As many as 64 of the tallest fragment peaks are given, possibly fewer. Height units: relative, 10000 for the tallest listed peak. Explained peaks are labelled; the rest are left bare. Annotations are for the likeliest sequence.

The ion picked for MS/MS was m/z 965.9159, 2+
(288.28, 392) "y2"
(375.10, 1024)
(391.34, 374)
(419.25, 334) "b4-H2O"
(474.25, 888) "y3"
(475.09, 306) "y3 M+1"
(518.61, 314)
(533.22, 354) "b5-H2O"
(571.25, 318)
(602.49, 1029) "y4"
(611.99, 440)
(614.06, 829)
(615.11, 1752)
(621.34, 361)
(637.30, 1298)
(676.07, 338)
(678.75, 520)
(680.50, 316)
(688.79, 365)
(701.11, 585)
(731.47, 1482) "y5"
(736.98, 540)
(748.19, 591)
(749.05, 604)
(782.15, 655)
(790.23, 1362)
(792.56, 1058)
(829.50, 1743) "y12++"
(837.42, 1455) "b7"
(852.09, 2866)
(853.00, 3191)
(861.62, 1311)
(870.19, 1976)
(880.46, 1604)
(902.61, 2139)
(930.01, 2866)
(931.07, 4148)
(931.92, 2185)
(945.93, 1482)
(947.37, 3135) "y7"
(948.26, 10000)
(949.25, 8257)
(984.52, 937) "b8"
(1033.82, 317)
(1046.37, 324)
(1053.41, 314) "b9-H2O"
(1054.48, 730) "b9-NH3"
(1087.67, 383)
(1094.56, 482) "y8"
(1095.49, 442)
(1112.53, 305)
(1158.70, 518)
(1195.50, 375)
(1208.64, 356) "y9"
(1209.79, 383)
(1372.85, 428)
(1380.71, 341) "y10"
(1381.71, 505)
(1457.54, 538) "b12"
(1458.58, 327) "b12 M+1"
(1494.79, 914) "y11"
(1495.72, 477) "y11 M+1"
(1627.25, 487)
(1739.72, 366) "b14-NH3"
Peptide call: TATYND[Carbamidomethyl]NM[Oxidation]SEEQWLR
Reliability: fairly confident
Next best: n/a
Formula: C80H119N23O31S
Calculated mass: 1929.8163 Da
Precursor mass error: +0.5 ppm
Source protein: Transcription regulatory protein SNF2 (SNF2, P22082)
Residues: 1356-1370
Protein's organism: Saccharomyces cerevisiae
Precursor neutral mass: 1929.817 Da
Residues whose order the peaks leave open: T1-T3, S9-E10, L14-R15

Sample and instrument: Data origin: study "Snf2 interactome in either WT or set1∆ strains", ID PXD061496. Taxon: Saccharomyces cerevisiae. Experimental condition: material: Snf2-GFP affinity purification; extract: GFP nanobody pull-down, in-gel trypsin digest. Digest: trypsin. Acquired on Orbitrap Fusion. The fragment scans are low resolution (about ±0.5 m/z).